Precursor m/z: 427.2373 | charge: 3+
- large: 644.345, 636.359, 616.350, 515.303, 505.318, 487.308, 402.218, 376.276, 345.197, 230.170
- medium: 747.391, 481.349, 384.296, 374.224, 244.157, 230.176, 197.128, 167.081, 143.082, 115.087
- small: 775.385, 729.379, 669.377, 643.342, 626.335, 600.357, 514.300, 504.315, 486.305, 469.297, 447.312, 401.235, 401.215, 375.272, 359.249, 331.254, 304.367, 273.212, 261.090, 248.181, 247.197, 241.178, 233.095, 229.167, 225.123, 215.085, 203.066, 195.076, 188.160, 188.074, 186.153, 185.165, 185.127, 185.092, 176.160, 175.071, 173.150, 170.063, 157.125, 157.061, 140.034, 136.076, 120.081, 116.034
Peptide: (+229.16)-DGLEMEK(+229.16)
ID confidence: 0.99
Mods: a TMT 6/10/11-plex tag on the N-terminus and a TMT 6/10/11-plex tag on K7
Elemental formula: C49[13C]8H96N10[15N]2O18S
Intensity explained: 79%
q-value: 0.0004
Order taken from the database: none
What each peak is: y1 = 376.276; y2 = 505.318; y3 = 636.359; b1 = 345.197; b2 = 402.218; b3 = 515.303; b4 = 644.345; b5 = 775.385; y1-NH3 = 359.249; y2-H2O^2 = 244.157; y4-H2O = 747.391; b4-H2O = 626.335; a2 = 374.224; a3 = 487.308; a4 = 616.350; internal-EM-CO = 233.095; internal-EM = 261.090; intact tag = 230.170

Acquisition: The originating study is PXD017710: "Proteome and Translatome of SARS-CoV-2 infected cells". Sample: Homo sapiens. Conditions of this sample: run type: fraction series; material: cells; fraction: 2. For digestion, trypsin was used. How were the spectra acquired? On Q Exactive HF, using HCD.